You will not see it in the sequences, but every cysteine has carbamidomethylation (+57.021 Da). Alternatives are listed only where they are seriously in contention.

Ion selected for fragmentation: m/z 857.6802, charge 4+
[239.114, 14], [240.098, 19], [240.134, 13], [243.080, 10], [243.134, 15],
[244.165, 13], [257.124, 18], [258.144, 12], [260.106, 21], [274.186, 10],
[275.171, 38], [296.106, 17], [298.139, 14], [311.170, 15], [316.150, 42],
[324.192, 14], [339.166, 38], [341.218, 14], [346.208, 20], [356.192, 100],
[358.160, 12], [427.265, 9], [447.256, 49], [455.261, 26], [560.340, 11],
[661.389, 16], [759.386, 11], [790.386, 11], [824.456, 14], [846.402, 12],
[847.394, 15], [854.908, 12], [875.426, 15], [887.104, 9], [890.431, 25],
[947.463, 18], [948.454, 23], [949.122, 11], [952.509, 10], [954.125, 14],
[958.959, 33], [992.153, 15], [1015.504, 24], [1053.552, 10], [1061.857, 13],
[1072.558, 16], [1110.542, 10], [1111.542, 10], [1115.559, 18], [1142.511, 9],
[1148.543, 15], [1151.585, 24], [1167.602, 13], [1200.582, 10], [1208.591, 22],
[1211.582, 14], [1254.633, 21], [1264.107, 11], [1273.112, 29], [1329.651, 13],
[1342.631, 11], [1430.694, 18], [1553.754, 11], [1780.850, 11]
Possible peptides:
1. VQQVLSDLEDASLIHAESTHSNTQYTITAAGK, probability 99%
Molecular formula: C146H235N41O54
Monoisotopic mass: 3426.6903 Da
Intensity explained: 65%
Backbone bonds with an ion: 22 of 31
Protein: DUF4364 domain-containing protein (RIL182_02980, C7GA80)
Residues whose order the peaks leave open: V1-Q3, S6-D7, D10-A11, S12-L13, S18-H20, A30-K32
Peaks accounted for: 275.171 -> y(3); 346.208 -> y(4); 447.256 -> y(5); 560.340 -> y(6); 661.389 -> y(7); 824.456 -> y(8); 952.509 -> y(9); 1053.552 -> y(10); 1167.602 -> y(11); 1254.633 -> y(12); 790.386 -> y(15) 2+; 854.908 -> y(16) 2+; 890.431 -> y(17) 2+; 958.959 -> y(18) 2+; 1015.504 -> y(19) 2+; 1115.559 -> y(21) 2+; 1208.591 -> y(23) 2+; 1273.112 -> y(24) 2+; 1329.651 -> y(25) 2+; 1430.694 -> y(27) 2+; 954.125 -> y(27) 3+; 356.192 -> b(3); 455.261 -> b(4); 258.144 -> y(3)-NH3; 846.402 -> y(16)-NH3 2+; 1264.107 -> y(24)-H2O 2+; 339.166 -> b(3)-NH3; 427.265 -> a(4); 239.114 -> TH internal; 243.134 -> LE internal; 257.124 -> QQ internal; 298.139 -> LSD-H2O internal; 316.150 -> LSD internal; 341.218 -> QVL internal; 358.160 -> DLE internal

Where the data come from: The sample is from Roseburia intestinalis L1-82. Mid-exponential cultures; bead-beating lysis, TCA precipitation, SDS-PAGE cut into five slices, in-gel tryptic digestion, C18 ZipTip desalting; nanoLC-MS/MS on Q Exactive; MaxQuant label-free quantification. Experimental condition: strain: L1-82; genome: PRJNA30005; medium: YCFA with 0.5% glucose; time: mid-exponential phase. Digestion was done with trypsin. Data were collected with HCD fragmentation on Q Exactive.